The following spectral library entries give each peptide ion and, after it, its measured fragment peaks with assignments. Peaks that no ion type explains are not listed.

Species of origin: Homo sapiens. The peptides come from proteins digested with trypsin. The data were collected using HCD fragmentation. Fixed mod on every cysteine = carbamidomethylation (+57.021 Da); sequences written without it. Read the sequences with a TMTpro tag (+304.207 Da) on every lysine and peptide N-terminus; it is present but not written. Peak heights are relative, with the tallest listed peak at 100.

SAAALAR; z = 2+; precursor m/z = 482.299
- 158.092 | 28.7 [y1-NH3+]
- 175.119 | 100.0 [y1+]
- 229.129 | 14.6 [y2-NH3+]
- 246.156 | 10.9 [y2+]
- 392.246 | 7.7 [b1+]
- 463.282 | 10.9 [b2+]
- 534.320 | 31.8 [b3+]
- 605.356 | 49.0 [b4+]
- 718.441 | 17.9 [b5+]
- 789.479 | 8.5 [b6+]
Conf.: 99%

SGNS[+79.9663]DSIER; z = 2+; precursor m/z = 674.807
- 158.092 | 4.0 [y1-NH3+]
- 175.119 | 25.2 [y1+]
- 287.134 | 3.7 [y2-NH3+]
- 304.161 | 3.4 [y2+]
- 305.213 | 4.8 [intact tag]
- 392.245 | 3.0 [b1+]
- 504.276 | 29.3 [y4+]
- 619.303 | 6.0 [y5+]
- 625.817 | 100.0 [precursor-H3PO4++]
- 632.330 | 2.9 [b4-H3PO4+]
- 747.357 | 9.9 [b5-H3PO4+]
- 834.389 | 5.9 [b6-H3PO4+]
Conf.: 95%

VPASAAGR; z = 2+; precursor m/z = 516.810
- 141.102 | 10.8 [int. PA-CO]
- 158.092 | 30.7 [y1-NH3+]
- 159.076 | 6.1 [int. AS]
- 169.097 | 21.2 [int. PA]
- 175.119 | 49.8 [y1+]
- 215.113 | 15.7 [y2-NH3+]
- 232.140 | 7.0 [y2+]
- 238.118 | 12.7 [int. PAS-H2O]
- 256.129 | 26.8 [int. PAS]
- 286.150 | 14.7 [y3-NH3+]
- 303.177 | 5.9 [y3+]
- 305.213 | 22.9 [intact tag]
- 327.166 | 22.0 [int. PASA]
- 376.287 | 30.3 [a1+]
- 398.202 | 11.7 [int. PASAA]
- 404.282 | 63.5 [b1+]
- 461.245 | 6.1 [y5+]
- 572.371 | 10.0 [b3+]
- 612.308 | 30.0 [y7-NH3+]
- 629.334 | 100.0 [y7+]
- 641.392 | 11.6 [b4-H2O+]
- 659.403 | 11.8 [b4+]
- 730.440 | 10.1 [b5+]
- 801.477 | 6.1 [b6+]
Conf.: 99%

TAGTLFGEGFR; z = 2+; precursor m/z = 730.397
- 120.080 | 100.0 [Imm-F]
- 158.092 | 30.9 [y1-NH3+]
- 175.119 | 80.8 [y1+]
- 230.113 | 21.0 [int. AGT]
- 305.160 | 18.1 [y2-NH3+]
- 305.213 | 43.8 [intact tag]
- 362.181 | 20.4 [y3-NH3+]
- 379.208 | 91.5 [y3+]
- 406.261 | 28.1 [b1+]
- 565.271 | 21.8 [y5+]
- 635.367 | 39.6 [b4+]
- 721.389 | 23.7 [precursor-H2O++]
- 748.450 | 55.7 [b5+]
- 983.491 | 26.7 [y9+]
- 1054.526 | 48.5 [y10+]
- 1081.580 | 25.6 [b8+]
Conf.: 99%

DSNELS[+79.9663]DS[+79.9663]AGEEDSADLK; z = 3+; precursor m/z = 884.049
- 159.076 | 8.9 [int. SA]
- 187.071 | 12.0 [int. GE]
- 305.214 | 10.5 [intact tag]
- 420.240 | 17.5 [b1+]
- 451.318 | 100.0 [y1+]
- 507.272 | 13.4 [b2+]
- 564.402 | 61.7 [y2+]
- 621.314 | 38.1 [b3+]
- 679.429 | 66.2 [y3+]
- 722.362 | 18.5 [a4+]
- 750.356 | 73.3 [b4+]
- 750.466 | 30.6 [y4+]
- 837.497 | 26.2 [y5+]
- 863.441 | 40.7 [b5+]
- 932.461 | 12.5 [b6-H3PO4+]
- 952.524 | 28.6 [y6+]
- 1047.487 | 11.4 [b7-H3PO4+]
- 1081.565 | 17.2 [y7+]
- 1267.628 | 6.6 [y9+]
Conf.: 99%

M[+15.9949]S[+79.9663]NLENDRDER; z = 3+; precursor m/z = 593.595
- 158.092 | 8.1 [y1-NH3+]
- 175.119 | 51.9 [y1+]
- 286.150 | 7.8 [y2-H2O+]
- 287.135 | 4.8 [y2-NH3+]
- 288.148 | 13.2 [y4++]
- 304.161 | 100.0 [y2+]
- 419.187 | 5.3 [y3+]
- 558.261 | 6.4 [y4-NH3+]
- 560.934 | 28.6 [precursor-H3PO4+++]
- 572.260 | 13.5 [precursor-CH4SO+++]
- 580.766 | 11.6 [y9++]
- 635.311 | 4.8 [b3-H3PO4+]
- 689.322 | 8.9 [b9-H3PO4++]
- 787.330 | 10.4 [y6-NH3+]
- 916.372 | 9.7 [y7-NH3+]
Conf.: 99%